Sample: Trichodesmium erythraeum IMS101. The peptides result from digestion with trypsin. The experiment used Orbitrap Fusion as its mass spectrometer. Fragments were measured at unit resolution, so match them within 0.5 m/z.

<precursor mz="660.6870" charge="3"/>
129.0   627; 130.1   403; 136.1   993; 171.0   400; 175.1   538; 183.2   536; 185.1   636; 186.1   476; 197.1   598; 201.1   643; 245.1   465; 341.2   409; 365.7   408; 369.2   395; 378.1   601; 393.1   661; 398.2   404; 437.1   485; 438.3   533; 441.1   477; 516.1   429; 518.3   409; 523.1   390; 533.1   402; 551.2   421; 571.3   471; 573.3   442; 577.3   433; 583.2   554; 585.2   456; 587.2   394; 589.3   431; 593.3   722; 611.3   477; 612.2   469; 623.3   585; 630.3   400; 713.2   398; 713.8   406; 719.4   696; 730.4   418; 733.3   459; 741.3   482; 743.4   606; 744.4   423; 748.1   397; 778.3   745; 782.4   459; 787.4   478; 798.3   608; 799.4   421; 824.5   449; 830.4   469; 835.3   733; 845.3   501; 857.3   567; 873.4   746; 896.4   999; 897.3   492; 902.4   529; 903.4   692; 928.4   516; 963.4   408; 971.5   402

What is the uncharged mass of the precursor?
It is 1979.039 Da, since (m/z − 1.00728) × 3 gives that value.

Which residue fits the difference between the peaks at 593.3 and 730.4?
A difference of 137.1 is observed; it matches histidine (H), residue mass 137.1.

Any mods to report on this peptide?
No, there is none to report.

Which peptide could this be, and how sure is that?
VNHSPIALFVDGHSLAFR
Conf.: 99%

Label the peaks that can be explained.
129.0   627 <unknown>; 130.1   403 <unknown>; 136.1   993 <unknown>; 171.0   400 <unknown>; 175.1   538 <y1>; 183.2   536 <unknown>; 185.1   636 <unknown>; 186.1   476 <unknown>; 197.1   598 <unknown>; 201.1   643 <unknown>; 245.1   465 <unknown>; 341.2   409 <unknown>; 365.7   408 <unknown>; 369.2   395 <unknown>; 378.1   601 <unknown>; 393.1   661 <y3>; 398.2   404 <unknown>; 437.1   485 <unknown>; 438.3   533 <unknown>; 441.1   477 <unknown>; 516.1   429 <unknown>; 518.3   409 <unknown>; 523.1   390 <unknown>; 533.1   402 <unknown>; 551.2   421 <unknown>; 571.3   471 <unknown>; 573.3   442 <unknown>; 577.3   433 <unknown>; 583.2   554 <unknown>; 585.2   456 <unknown>; 587.2   394 <unknown>; 589.3   431 <unknown>; 593.3   722 <y5>; 611.3   477 <unknown>; 612.2   469 <unknown>; 623.3   585 <unknown>; 630.3   400 <unknown>; 713.2   398 <unknown>; 713.8   406 <unknown>; 719.4   696 <b7>; 730.4   418 <y6>; 733.3   459 <unknown>; 741.3   482 <unknown>; 743.4   606 <unknown>; 744.4   423 <unknown>; 748.1   397 <unknown>; 778.3   745 <unknown>; 782.4   459 <unknown>; 787.4   478 <y7>; 798.3   608 <unknown>; 799.4   421 <unknown>; 824.5   449 <unknown>; 830.4   469 <unknown>; 835.3   733 <unknown>; 845.3   501 <unknown>; 857.3   567 <unknown>; 873.4   746 <unknown>; 896.4   999 <unknown>; 897.3   492 <unknown>; 902.4   529 <y8>; 903.4   692 <b17^2>; 928.4   516 <unknown>; 963.4   408 <unknown>; 971.5   402 <unknown>